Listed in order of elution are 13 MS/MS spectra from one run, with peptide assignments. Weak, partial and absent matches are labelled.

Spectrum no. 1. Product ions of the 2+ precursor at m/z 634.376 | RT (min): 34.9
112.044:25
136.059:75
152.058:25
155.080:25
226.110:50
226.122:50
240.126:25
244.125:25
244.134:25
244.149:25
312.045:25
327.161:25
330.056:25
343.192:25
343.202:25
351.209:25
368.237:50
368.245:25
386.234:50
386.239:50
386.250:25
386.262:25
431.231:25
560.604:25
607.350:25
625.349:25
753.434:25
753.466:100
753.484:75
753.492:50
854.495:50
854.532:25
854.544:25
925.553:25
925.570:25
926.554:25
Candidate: ATAVATPAAKPAAK (0.70)
Neutral mass: 1266.737 Da
Marked peaks:
b2-H2O 155.080
b3-H2O 226.122
b3 244.125
b4 343.202
y4 386.239
y8 753.466
y9 854.495
y10 925.553
y10 M+1 926.554

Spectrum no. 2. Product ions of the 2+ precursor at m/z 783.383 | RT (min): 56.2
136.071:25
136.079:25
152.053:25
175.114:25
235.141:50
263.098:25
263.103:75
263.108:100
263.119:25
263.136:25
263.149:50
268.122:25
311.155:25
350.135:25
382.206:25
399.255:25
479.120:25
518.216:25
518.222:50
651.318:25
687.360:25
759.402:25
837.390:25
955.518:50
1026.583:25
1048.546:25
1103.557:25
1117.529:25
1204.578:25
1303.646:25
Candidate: YVVSGDDAKLPASPM[Oxidation] (0.85)
Chemical formula: C68H108N16O24S | Neutral mass: 1564.751 Da
Marked peaks:
a2 235.141
y2 263.108
b2 263.136
y3 350.135
y5 518.222
y7 759.402
b10 1048.546
y11 1117.529
b13 1303.646

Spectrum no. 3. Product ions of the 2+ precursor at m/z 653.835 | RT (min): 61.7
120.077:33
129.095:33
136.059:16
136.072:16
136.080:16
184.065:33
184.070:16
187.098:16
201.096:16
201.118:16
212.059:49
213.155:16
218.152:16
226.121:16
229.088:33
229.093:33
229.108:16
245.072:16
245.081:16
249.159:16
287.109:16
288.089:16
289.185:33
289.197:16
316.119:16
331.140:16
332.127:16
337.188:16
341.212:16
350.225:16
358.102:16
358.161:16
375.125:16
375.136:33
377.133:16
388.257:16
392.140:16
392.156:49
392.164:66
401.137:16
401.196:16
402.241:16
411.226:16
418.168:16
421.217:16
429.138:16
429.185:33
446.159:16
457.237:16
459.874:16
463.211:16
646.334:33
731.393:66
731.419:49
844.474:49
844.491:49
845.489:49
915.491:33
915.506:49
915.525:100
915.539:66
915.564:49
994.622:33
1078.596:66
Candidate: NNYALDEVVAAK (0.99)
Chemical formula: C57H91N15O20 | Species: Chlamydomonas reinhardtii | Neutral mass: 1305.655 Da
Marked peaks:
a2 201.096
y2 218.152
b2 229.093
y3 289.185
int(LDE) 358.161
b3-NH3 375.125
y4 388.257
b3 392.156
b4-NH3 446.159
y7 731.393
y8 844.474
y9 915.506
y10 1078.596

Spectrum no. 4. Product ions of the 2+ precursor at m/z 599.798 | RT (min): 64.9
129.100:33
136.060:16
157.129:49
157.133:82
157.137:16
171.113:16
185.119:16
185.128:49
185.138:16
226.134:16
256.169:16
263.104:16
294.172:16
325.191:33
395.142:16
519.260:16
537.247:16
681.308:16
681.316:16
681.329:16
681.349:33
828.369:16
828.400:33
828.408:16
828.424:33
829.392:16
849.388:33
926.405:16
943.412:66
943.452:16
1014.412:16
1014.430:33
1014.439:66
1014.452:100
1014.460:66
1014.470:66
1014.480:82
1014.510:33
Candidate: AIADFGSQDKF (0.75)
Neutral mass: 1197.581 Da
Marked peaks:
a2 157.133
b2 185.128
b3 256.169
y4-H2O 519.260
y6 681.316
y7 828.400
y8-NH3 926.405
y8 943.412
y9 1014.452

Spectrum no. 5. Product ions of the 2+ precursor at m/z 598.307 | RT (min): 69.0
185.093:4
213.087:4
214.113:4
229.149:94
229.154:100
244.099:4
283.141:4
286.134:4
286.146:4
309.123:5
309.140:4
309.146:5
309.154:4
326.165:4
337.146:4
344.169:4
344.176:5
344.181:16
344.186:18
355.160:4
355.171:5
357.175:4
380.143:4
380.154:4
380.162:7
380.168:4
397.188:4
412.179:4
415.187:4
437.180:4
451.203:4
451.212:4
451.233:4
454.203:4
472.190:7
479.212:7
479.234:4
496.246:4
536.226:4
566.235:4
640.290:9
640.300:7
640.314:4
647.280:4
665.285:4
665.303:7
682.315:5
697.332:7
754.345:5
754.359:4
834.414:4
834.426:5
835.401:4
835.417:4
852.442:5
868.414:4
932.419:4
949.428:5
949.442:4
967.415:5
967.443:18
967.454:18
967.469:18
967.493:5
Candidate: VNGGPAGEGLDPL (0.80)
Neutral mass: 1194.599 Da
Marked peaks:
y2 229.154
int(GGPA) 283.141
y3-H2O 326.165
y3 344.181
int(PAGE) 355.160
int(GEGL) 357.175
int(PAGEG) 412.179
b6 496.246
b8-NH3 665.285
b8 682.315
b10-H2O 834.414
b10-NH3 835.401
b10-H2O M+1 835.417
b11-H2O 949.442
b11 967.443

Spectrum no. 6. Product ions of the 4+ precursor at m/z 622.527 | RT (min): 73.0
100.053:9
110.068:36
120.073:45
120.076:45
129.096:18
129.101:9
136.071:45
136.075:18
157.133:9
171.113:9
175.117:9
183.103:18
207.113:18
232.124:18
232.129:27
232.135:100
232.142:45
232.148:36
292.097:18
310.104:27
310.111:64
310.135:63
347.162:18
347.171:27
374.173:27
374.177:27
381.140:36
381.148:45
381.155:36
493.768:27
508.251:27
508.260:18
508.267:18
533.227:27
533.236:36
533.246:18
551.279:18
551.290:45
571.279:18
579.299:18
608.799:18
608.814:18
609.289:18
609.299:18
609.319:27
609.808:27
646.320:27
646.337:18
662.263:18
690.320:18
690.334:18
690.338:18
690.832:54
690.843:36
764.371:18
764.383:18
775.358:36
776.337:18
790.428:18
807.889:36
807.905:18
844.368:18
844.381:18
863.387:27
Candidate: DGHAPDS[Phospho]LSFYDDRLAIGEDGR via the M+1 peak (0.65); else DGHAPDSLS[Phospho]FYDDRLAIGEDGR via the M+1 peak (0.30)
Localization is not certain.
Species: Chlamydomonas reinhardtii | Neutral mass: 2486.079 Da (M+1 peak)
Marked peaks (first sequence):
immonium Y 136.075
y1 175.117
y2 232.142
b3 310.111
y3 347.171
b4 381.155
y9(2+) 493.768
y5 533.227
y10(2+) 551.290
y11(2+) 608.799
y11(2+) M+1 609.299
y6 646.320
b7-H3PO4 662.263
y12(2+) 690.334
y12(2+) M+1 690.832

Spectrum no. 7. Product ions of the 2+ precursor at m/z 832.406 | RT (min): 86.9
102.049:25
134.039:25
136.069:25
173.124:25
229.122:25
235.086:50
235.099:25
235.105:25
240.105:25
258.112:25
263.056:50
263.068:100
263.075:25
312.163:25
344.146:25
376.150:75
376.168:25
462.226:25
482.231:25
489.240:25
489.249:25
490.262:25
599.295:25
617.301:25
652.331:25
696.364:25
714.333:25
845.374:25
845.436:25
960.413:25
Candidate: DM[Oxidation]LLQDLDLEQVTD (0.70)
Neutral mass: 1662.797 Da
Marked peaks:
b2 263.068
int(DLD) 344.146
b3 376.150
y4 462.226
b4 489.240
b5-H2O 599.295
b5 617.301

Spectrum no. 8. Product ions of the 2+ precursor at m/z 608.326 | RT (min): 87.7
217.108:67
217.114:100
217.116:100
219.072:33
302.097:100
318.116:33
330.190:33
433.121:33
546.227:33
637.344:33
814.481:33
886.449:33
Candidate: DADMIIQVLPT (0.85)
Chemical formula: C53H90N12O18S | Species: Chlamydomonas reinhardtii | Neutral mass: 1214.637 Da
Marked peaks:
y2 217.116
b3 302.097
b5 546.227
b8 886.449

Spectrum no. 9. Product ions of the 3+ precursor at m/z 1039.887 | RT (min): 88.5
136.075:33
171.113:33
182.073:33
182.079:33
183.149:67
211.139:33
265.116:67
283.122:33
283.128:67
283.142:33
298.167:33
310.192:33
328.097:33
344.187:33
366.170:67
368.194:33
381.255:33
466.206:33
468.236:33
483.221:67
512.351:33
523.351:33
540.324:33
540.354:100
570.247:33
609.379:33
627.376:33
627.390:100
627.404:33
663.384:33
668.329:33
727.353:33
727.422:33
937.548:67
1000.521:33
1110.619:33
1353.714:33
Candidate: KAQVISPVNGDPFVGM[Oxidation]LETPVTSAPIVATY (0.90)
Chemical formula: C141H225N33O44S | Species: Chlamydomonas reinhardtii | Neutral mass: 3116.639 Da
Marked peaks:
immonium Y 136.075
y1 182.079
y2-H2O 265.116
y2 283.128
b3-H2O 310.192
int(PVNG) 368.194
int(PVNGD) 483.221
b5 540.354
b6-H2O 609.379
b6 627.376
y6 663.384
b9 937.548
b19(2+) 1000.521
b13 1353.714

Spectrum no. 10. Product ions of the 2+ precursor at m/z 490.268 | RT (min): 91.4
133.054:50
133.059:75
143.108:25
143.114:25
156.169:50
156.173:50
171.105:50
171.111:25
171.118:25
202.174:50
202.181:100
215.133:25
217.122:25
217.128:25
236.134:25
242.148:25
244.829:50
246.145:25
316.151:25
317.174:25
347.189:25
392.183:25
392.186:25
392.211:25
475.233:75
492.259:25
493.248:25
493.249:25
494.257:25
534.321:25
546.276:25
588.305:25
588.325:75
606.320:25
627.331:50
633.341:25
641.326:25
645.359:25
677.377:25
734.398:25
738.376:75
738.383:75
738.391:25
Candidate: GIAPFFTLN (0.99)
Chemical formula: C48H70N10O12 | Species: Chlamydomonas reinhardtii | Neutral mass: 978.521 Da
Marked peaks:
y1 133.059
a2 143.114
b2 171.111
b3 242.148
y2 246.145
y3 347.189
y4 494.257
int(PFFTL) 606.320
b6 633.341
y5 641.326
b7 734.398
y6 738.383

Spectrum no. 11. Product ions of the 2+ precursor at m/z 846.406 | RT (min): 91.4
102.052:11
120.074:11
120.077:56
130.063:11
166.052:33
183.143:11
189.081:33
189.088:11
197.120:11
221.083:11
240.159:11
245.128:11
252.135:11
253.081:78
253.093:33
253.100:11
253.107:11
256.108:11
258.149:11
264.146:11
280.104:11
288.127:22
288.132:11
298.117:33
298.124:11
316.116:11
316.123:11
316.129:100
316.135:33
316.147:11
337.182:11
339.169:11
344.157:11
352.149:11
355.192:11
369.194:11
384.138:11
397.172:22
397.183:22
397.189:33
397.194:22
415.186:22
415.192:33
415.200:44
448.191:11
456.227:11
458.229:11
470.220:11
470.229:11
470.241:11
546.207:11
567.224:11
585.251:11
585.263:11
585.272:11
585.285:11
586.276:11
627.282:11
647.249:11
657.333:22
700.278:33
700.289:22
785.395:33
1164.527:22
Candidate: EWVLPGLSDDDIVSM[Oxidation] (0.75)
Neutral mass: 1690.797 Da
Marked peaks:
y1 166.052
y2-CH4SO 189.088
y2 253.081
a2 288.132
b2-H2O 298.117
b2 316.129
int(LSD) 316.147
y3 352.149
b3-H2O 397.189
b3 415.200
int(PGLSD) 470.220
int(PGLSDD) 585.251
y11 1164.527

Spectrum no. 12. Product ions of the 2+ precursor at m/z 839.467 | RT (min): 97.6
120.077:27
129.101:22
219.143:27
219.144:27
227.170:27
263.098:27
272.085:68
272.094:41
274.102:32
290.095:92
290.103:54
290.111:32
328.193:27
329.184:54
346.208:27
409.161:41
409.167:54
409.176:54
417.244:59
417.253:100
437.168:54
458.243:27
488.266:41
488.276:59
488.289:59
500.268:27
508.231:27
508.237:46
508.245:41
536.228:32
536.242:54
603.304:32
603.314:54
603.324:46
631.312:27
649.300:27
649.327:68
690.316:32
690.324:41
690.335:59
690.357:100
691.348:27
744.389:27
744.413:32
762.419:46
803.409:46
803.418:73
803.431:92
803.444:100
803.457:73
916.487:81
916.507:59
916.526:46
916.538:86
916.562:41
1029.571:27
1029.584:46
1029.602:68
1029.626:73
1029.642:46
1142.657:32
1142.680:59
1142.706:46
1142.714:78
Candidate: SSDFVILLISDAAQAK (0.99)
Chemical formula: C75H124N18O25 | Species: Chlamydomonas reinhardtii | Neutral mass: 1676.919 Da
Marked peaks:
y1-H2O 129.101
b3-H2O 272.085
int(SDA) 274.102
b3 290.095
y3-NH3 329.184
y3 346.208
y4 417.244
b4 437.168
y5 488.276
a5 508.237
b5 536.228
y6 603.314
b6-H2O 631.312
b6 649.327
y7 690.335
b7-H2O 744.389
y8 803.431
y9 916.507
y10 1029.602
y11 1142.680

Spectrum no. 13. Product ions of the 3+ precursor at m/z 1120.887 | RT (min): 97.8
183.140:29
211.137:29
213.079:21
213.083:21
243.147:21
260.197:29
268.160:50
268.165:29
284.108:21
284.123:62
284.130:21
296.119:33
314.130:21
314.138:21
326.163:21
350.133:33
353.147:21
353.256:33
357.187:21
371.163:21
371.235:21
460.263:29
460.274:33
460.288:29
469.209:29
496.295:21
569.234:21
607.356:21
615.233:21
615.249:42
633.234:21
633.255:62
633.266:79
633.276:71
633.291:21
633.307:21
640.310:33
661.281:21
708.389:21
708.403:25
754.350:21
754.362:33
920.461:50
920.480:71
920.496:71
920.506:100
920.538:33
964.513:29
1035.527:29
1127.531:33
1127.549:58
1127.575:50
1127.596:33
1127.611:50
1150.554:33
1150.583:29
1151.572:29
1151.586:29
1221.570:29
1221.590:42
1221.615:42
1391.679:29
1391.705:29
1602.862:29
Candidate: GGPAGEGLDPLYPGESFDPLGLADDPDTFAELK (0.90)
Chemical formula: C151H222N34O53 | Neutral mass: 3359.639 Da
Marked peaks:
y2 260.197
y3-H2O 371.235
y4 460.274
b6 469.209
y5 607.356
y6 708.389
b9 754.350
y8 920.480
b12 1127.531
y10 1150.554
y11 1221.570
y13 1391.679

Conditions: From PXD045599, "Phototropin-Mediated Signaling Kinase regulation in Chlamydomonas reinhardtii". Source organism: Chlamydomonas reinhardtii. Cell lysis, methanol-chloroform precipitation, trypsin digestion, C18 cleanup, Fe-IMAC phosphopeptide enrichment, nanoUPLC C18 separation, TripleTOF 5600, label-free. For digestion, trypsin was used. Instrument for these spectra: TripleTOF 5600.